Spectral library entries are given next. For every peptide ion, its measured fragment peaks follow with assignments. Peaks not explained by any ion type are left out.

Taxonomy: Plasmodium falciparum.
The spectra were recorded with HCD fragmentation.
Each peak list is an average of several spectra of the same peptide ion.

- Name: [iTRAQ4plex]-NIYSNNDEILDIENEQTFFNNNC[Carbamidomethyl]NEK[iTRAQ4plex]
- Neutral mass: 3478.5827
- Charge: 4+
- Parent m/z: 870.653
#m/z,Abundance,annotation
102.055,29.6,imm E
136.076,58.5,imm Y
145.109,12.5,tag ion
259.153,13.3,b_1
291.216,100.0,y_1
372.238,27.5,b_2
402.249,12.3,y_2-H2O
420.259,22.4,y_2
534.303,18.8,y_3
535.303,41.7,b_3
622.338,11.0,b_4
694.335,15.7,y_4
736.380,12.6,b_5
808.379,11.1,y_5
850.418,17.1,b_6
922.419,12.6,y_6
965.450,24.5,b_7
1036.468,17.0,y_7
1037.459,10.3,y_7+i
1094.494,56.3,b_8
1183.535,12.6,y_8
Certainty: 99%

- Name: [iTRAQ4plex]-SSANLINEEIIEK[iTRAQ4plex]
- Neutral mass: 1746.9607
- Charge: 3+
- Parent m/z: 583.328
#m/z,Abundance,annotation
102.055,16.7,imm E
145.109,15.7,tag ion
215.140,8.9,int(EI-CO)
216.099,7.2,int(NE-CO)
226.084,9.4,int(NE-H2O)
228.136,9.0,int(NL)
241.083,5.1,int(EE-H2O)
243.135,6.3,int(EI)
244.094,18.0,int(NE)
259.094,5.3,int(EE)
291.217,100.0,y_1
373.138,9.7,int(NEE)
390.214,7.5,b_3
402.249,19.8,y_2-H2O
420.260,41.3,y_2
504.257,63.5,b_4
533.345,47.1,y_3
589.346,13.8,a_5
617.342,73.4,b_5
646.430,19.1,y_4
730.427,19.7,b_6
775.476,7.2,y_5
844.471,7.4,b_7
973.514,4.7,b_8
1018.562,6.2,y_7
1102.558,5.9,b_9
Certainty: 99%

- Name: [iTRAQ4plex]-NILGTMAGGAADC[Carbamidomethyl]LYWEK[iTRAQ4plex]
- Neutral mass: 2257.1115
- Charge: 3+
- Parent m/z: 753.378
#m/z,Abundance,annotation
133.043,10.8,imm C(cam)
136.076,43.1,imm Y
145.108,19.6,tag ion
159.092,18.0,imm W
186.087,13.4,int(AGG)
246.128,9.0,int(C[Carbamidomethyl]L-CO)
259.152,16.7,b_1
274.122,6.1,int(C[Carbamidomethyl]L)
276.065,11.1,int(DC[Carbamidomethyl])
291.215,100.0,y_1
344.242,8.4,a_2
347.103,9.0,int(ADC[Carbamidomethyl])
372.237,29.4,b_2
389.150,6.5,int(DC[Carbamidomethyl]L)
402.247,22.3,y_2-H2O
420.258,54.1,y_2
457.327,6.5,a_3
485.322,31.5,b_3
542.343,17.6,b_4
606.338,63.6,y_3
625.380,39.0,b_5-H2O
643.391,32.5,b_5
756.422,12.5,b_6-H2O
769.401,46.8,y_4
774.433,25.0,b_6
845.469,19.4,b_7
882.484,11.7,y_5
902.491,9.3,b_8
959.513,19.3,b_9
1030.545,13.8,b_10
1042.517,8.5,y_6
1157.545,8.6,y_7
Certainty: 99%

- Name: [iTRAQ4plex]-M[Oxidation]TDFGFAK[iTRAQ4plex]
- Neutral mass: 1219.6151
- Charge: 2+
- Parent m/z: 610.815
#m/z,Abundance,annotation
145.109,20.2,tag ion
291.213,27.2,y_1
292.144,5.6,b_1
362.251,14.4,y_2
444.219,24.6,b_3-CH4SO
508.218,8.9,b_3
509.316,5.1,y_3
566.340,18.0,y_4
578.813,100.0,parent-CH4SO^2
591.281,2.3,b_4-CH4SO
601.808,5.3,parent-H2O^2
648.305,3.8,b_5-CH4SO
655.282,2.4,b_4
712.307,3.6,b_5
713.407,32.8,y_5
795.373,5.2,b_6-CH4SO
828.434,11.5,y_6
866.416,2.6,b_7-CH4SO
929.481,19.0,y_7
Certainty: 99%

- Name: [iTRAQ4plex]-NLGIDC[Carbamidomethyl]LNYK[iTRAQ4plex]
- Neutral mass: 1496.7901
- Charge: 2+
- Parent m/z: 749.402
#m/z,Abundance,annotation
136.076,13.4,imm Y
145.109,100.0,tag ion
228.135,6.8,int(LN)
231.157,13.1,a_1
259.152,71.2,b_1
274.122,3.7,int(C[Carbamidomethyl]L)
276.065,8.0,int(DC[Carbamidomethyl])
291.215,95.7,y_1
344.241,11.0,a_2
372.237,19.1,b_2
388.166,6.8,int(C[Carbamidomethyl]LN)
389.149,6.8,int(IDC[Carbamidomethyl])
412.231,7.6,b_3-NH3
429.258,57.2,b_3
436.269,3.5,y_2-H2O
454.279,83.3,y_2
503.193,4.1,int(DC[Carbamidomethyl]LN)
514.347,18.3,a_4
542.343,31.3,b_4
551.295,11.9,y_3-NH3
568.322,63.0,y_3
640.344,4.9,b_5-NH3
657.369,53.8,b_5
681.406,23.2,y_4
740.398,8.7,parent-H2O^2
789.406,6.1,a_6
817.401,14.9,b_6
824.407,16.9,y_5-NH3
841.437,60.1,y_5
930.483,5.5,b_7
939.436,7.3,y_6-NH3
956.463,47.1,y_6
1044.526,10.0,b_8
1069.549,10.5,y_7
1109.546,4.6,y_8-NH3
1126.571,33.4,y_8
1207.595,3.4,b_9
1239.652,18.6,y_9
Certainty: 99%

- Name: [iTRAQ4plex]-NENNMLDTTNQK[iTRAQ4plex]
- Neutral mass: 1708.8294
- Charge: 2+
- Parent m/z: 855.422
#m/z,Abundance,annotation
145.109,75.7,tag ion
259.155,22.6,b_1
291.217,100.0,y_1
402.250,22.0,y_2-NH3
419.276,10.5,y_2
502.240,9.1,b_3
533.323,8.7,y_3
616.285,19.1,b_4
735.419,11.9,y_5
747.329,8.7,b_5
Certainty: 99%